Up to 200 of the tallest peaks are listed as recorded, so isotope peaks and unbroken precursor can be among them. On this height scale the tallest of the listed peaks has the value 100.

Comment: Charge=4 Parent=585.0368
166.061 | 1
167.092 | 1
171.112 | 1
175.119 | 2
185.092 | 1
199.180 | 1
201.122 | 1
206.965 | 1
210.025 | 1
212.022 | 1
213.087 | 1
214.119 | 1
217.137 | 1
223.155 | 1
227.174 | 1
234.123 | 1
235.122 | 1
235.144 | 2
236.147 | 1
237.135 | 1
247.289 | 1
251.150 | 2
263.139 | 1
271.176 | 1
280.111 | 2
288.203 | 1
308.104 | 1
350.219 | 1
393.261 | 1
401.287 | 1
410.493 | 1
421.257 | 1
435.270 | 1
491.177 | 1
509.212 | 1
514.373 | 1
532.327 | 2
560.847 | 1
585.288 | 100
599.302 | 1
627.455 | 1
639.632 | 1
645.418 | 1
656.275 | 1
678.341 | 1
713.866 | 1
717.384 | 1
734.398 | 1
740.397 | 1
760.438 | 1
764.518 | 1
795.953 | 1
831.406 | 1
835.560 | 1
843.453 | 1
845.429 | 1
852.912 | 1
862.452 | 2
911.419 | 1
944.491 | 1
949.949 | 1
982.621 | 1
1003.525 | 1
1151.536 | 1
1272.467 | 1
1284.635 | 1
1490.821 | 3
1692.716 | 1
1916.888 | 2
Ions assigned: 171.112 = b(2) | 175.119 = y(1) | 271.176 = y(2)-NH3 | 288.203 = y(2) | 350.219 = int. VIH | 393.261 = a(4) | 401.287 = y(3) | 421.257 = b(4) | 491.177 = int. PDYD | 532.327 = y(4) | 599.302 = y(9)++ | 639.632 = y(16)+++ | 645.418 = y(5) | 678.341 = y(11)++ | 713.866 = y(12)++ | 760.438 = y(6) | 852.912 = y(14)++ | 911.419 = b(8) | 949.949 = y(16)-H2O++ | 1003.525 = y(8) | 1284.635 = y(10) | 1692.716 = b(15) | 1916.888 = y(16)
Peptide call: AVIHPDYDAASH[Carbamidomethyl]DQDIMLLR (good)
Molecular formula: C101H157N29O33S
Calculated mass: 2336.1219 Da
Explained intensity: 10%
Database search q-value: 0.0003
Protein: Kallikrein-6 (KLK6, Q92876)
Residues the ladder does not order: A1-V2, I3-H4, P5-D6, Y7-D8, D13-Q14

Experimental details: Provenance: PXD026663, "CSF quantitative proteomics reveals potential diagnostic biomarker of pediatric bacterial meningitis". Sample organism: Homo sapiens. Recorded for this sample: material: cerebrospinal fluid. For digestion, trypsin was used. MS/MS acquired on Q Exactive. Fragment m/z values are singly charged equivalents where a charge could be assigned, and as recorded otherwise.